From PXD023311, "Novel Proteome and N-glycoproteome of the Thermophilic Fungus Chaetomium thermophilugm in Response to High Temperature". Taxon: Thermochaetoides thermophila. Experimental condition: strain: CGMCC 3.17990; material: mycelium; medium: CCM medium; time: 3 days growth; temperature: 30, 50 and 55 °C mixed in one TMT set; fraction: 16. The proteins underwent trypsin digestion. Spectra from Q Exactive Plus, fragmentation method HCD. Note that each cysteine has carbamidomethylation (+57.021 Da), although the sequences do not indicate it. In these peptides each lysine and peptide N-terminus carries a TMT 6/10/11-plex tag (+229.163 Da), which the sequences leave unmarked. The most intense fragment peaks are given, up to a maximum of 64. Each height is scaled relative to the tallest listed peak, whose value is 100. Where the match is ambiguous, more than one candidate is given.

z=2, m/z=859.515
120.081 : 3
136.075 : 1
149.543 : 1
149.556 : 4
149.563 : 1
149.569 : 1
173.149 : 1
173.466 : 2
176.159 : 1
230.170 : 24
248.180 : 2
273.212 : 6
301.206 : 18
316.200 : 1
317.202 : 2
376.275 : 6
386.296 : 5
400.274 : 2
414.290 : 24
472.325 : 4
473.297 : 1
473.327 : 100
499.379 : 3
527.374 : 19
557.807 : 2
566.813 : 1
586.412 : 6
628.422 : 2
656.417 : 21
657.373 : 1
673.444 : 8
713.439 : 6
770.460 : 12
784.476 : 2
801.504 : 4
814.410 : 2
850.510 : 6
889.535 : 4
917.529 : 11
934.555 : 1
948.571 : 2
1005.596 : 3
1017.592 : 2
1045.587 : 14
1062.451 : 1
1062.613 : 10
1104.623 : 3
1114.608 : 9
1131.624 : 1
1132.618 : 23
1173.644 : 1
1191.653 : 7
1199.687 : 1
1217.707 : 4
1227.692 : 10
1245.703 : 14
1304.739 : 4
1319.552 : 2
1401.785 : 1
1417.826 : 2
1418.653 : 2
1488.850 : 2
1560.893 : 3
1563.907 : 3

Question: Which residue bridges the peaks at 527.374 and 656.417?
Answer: The spacing comes out at 129.043. That corresponds to glutamate (E), residue mass 129.043.

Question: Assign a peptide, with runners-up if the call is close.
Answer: ALIEGGFQSIPK - almost certain, 99%

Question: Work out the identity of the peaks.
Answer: 120.081 imm. F, 230.170 tag ion, 273.212 a_1, 301.206 b_1, 376.275 y_1, 386.296 a_2, 414.290 b_2, 473.327 y_2, 499.379 a_3, 527.374 b_3, 586.412 y_3, 628.422 a_4, 656.417 b_4, 673.444 y_4, 713.439 b_5, 770.460 b_6, 784.476 y_5-NH3, 801.504 y_5, 850.510 p-H2O++, 889.535 a_7, 917.529 b_7, 948.571 y_6, 1005.596 y_7, 1017.592 a_8, 1045.587 b_8, 1062.613 y_8, 1104.623 a_9, 1114.608 b_9-H2O, 1132.618 b_9, 1173.644 y_9-H2O, 1191.653 y_9, 1217.707 a_10, 1227.692 b_10-H2O, 1245.703 b_10, 1304.739 y_10, 1417.826 y_11

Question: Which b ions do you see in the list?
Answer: b1, b2, b3, b4, b5, b6, b7, b8, b9 and b10.

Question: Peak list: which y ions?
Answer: y1, y2, y3, y4, y5, y6, y7, y8, y9, y10 and y11.

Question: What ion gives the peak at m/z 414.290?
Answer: mz=414.290; ion=b_2; description=the first 2 residues (AL), charge 1+

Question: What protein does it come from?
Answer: Electron transfer flavoprotein-ubiquinone oxidoreductase (CTHT_0042730, G0SAL7, Chaetomium thermophilum), residues 393 to 404.